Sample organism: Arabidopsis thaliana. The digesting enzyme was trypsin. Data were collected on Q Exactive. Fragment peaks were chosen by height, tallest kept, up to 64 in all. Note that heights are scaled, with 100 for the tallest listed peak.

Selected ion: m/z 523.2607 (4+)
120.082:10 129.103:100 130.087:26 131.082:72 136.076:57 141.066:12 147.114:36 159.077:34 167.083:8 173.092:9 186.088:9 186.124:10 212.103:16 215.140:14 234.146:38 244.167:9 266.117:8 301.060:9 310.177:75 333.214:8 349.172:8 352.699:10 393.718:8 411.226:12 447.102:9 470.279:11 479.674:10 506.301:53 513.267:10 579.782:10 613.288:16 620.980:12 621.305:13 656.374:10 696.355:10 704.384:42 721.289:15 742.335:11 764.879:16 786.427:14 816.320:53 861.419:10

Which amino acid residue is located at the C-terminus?
Lysine, i.e. K.

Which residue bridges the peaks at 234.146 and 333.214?
The spacing comes out at 99.068. That corresponds to valine (V), residue mass 99.068.

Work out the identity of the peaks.
147.114: y1 +K, 234.146: y2 +S, 333.214: y3 +V, 470.279: y4 +H, 704.384: y6 +PH, 352.699: y6++, 696.355: y12++, 764.879: y13++ +H, 620.980: y16+++ +GQF, 159.077: b2 +AS, 742.335: b14++, 129.103: y1-H2O, 130.087: y1-NH3, 141.066: b2-H2O, 212.103: b3-H2O, 131.082: a2, 120.082: F immonium

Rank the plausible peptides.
{"ASAGQFHHM[Oxidation]FAGKPHHVSK": 0.99}

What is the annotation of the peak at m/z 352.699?
The peak at m/z 352.699 is assigned to y6++, which represents the last 6 residues (PHHVSK), charge 2+.

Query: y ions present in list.
y1, y2, y3, y4, y6, y12, y13 and y16.

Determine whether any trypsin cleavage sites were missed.
None were missed.

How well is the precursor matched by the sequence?
With a calculated m/z of 523.2589, the error comes to +3.5 ppm.